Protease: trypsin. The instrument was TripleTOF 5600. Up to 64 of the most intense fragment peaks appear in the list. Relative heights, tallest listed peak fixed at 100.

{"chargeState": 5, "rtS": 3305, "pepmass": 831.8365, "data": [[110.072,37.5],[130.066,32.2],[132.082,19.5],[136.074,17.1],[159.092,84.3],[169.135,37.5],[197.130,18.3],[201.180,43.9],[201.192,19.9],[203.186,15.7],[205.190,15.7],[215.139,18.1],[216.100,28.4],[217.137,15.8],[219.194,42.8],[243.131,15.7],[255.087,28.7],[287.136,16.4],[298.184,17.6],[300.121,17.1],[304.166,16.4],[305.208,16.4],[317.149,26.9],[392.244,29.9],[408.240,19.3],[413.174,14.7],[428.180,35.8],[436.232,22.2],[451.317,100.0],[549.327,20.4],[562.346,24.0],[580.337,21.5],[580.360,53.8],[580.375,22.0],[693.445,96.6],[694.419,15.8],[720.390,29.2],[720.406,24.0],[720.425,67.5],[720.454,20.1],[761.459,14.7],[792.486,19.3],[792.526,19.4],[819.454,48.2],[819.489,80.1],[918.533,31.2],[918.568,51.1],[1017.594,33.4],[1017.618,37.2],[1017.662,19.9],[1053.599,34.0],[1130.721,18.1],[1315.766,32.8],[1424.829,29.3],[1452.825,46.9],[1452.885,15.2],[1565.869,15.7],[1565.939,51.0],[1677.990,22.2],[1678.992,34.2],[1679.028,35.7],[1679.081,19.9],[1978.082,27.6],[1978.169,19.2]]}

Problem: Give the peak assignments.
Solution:
y1 +K[iTRAQ8plex]: 451.32
y2 +E: 580.36
y3 +L: 693.45
y4 +V: 792.53
b1 +[iTRAQ8plex]-S: 392.24
b4 +LTN: 720.43
b5 +V: 819.49
b6 +V: 918.57
b7 +V: 1017.62
b8 +L: 1130.72
b11 +GAG: 1315.77
b12 +H: 1452.83
b13 +L: 1565.94
b14 +L: 1679.03
b17 +PSD: 1978.17
b18^2 +Q: 1053.60
y2-H2O: 562.35
int(PV-CO): 169.14
int(PV): 197.13
int(LT): 215.14
int(TN): 216.10
int(IE): 243.13
int(SQA): 287.14
int(PSD): 300.12
int(TSQ): 317.15
int(PSDQ): 428.18
imm. H: 110.07
imm. W: 159.09
intact tag: 305.21

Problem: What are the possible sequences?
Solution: [iTRAQ8plex]-SLTNVVVLGAGHLLPSDQPVTSQAMIEDWVLEK[iTRAQ8plex]
Confidence: very high
Could also be: none